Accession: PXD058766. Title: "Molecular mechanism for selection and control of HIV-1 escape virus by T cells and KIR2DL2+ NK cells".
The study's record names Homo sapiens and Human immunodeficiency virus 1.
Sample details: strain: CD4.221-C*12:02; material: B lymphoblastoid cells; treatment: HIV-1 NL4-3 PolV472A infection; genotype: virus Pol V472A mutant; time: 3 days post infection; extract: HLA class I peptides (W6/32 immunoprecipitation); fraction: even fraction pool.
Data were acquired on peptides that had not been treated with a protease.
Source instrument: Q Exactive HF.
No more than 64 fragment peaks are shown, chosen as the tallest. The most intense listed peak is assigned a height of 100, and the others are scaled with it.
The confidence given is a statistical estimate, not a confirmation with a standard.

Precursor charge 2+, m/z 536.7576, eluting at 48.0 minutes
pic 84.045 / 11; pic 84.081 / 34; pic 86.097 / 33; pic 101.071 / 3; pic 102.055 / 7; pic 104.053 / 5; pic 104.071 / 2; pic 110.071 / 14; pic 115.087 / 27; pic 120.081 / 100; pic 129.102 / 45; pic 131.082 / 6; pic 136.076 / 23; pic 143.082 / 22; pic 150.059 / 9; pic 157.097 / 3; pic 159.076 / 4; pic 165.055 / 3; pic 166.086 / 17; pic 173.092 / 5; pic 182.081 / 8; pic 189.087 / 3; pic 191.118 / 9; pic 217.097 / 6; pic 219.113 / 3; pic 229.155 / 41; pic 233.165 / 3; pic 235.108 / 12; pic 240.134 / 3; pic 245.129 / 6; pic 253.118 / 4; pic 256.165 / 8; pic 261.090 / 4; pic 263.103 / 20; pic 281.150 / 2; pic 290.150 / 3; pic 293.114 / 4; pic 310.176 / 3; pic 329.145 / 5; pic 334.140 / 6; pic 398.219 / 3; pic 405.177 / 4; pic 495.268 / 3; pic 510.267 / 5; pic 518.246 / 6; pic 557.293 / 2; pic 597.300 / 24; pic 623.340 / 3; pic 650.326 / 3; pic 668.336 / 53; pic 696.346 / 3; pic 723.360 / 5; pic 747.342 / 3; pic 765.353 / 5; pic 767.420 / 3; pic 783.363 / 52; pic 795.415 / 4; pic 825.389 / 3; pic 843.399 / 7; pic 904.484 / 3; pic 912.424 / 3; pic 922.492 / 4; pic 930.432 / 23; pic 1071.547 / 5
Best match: AAFDASRTSF
Conf.: almost certain
Elemental formula: C47H69N13O16
Mass error: +2.0 ppm
Explained intensity: 54%
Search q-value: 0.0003
Protein: Numb-like protein (NUMBL, Q9Y6R0)
Organism: Homo sapiens
Precursor neutral mass: 1071.501 Da
Stretches of unproven order: R7-T8
Peak labels: a2+ 115.09, imm(F) 120.08, int(AS-CO) 131.08, b2+ 143.08, int(AS) 159.08, y1+ 166.09, int(TS) 189.09, int(AF-CO) 191.12, int(AF) 219.11, y2-H2O+ 235.11, y2+ 253.12, int(FD) 263.10, b3+ 290.15, int(AFD) 334.14, b4+ 405.18, y4+ 510.27, y5+ 597.30, y6-H2O+ 650.33, y6+ 668.34, y7-H2O+ 765.35, y7+ 783.36, y8-H2O+ 912.42, y8+ 930.43